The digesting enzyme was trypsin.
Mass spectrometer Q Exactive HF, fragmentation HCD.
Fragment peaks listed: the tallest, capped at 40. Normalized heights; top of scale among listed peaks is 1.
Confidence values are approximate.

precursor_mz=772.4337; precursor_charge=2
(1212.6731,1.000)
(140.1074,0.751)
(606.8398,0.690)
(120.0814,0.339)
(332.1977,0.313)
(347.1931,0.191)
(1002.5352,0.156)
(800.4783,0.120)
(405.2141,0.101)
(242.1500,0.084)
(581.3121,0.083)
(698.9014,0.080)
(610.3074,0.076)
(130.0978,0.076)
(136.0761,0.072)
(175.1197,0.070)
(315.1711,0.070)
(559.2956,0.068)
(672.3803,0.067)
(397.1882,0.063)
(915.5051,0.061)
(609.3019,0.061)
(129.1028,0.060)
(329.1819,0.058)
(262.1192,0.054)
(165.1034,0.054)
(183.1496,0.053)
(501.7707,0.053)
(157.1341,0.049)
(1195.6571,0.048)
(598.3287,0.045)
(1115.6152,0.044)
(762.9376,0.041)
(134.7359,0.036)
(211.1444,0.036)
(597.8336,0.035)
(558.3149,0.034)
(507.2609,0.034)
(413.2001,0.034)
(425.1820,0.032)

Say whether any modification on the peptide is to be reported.
Yes, the peptide bears propionylation on K2.

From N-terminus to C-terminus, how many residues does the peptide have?
It contains 12 residues.

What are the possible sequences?
FK[+56.0262]PLSDKIQQQR [90%]

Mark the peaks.
175.1197 (y1) | 559.2956 (y4) | 672.3803 (y5) | 800.4783 (y6) | 915.5051 (y7) | 1002.5352 (y8) | 501.7707 (y8++) | 1115.6152 (y9) | 558.3149 (y9++) | 1212.6731 (y10) | 606.8398 (y10++) | 698.9014 (y11++) | 332.1977 (b2) | 597.8336 (y10-H2O++) | 598.3287 (y10-NH3++) | 315.1711 (b2-NH3) | 183.1496 (internal PL-CO) | 211.1444 (internal PL) | 242.1500 (internal IQ) | 120.0814 (Imm-F)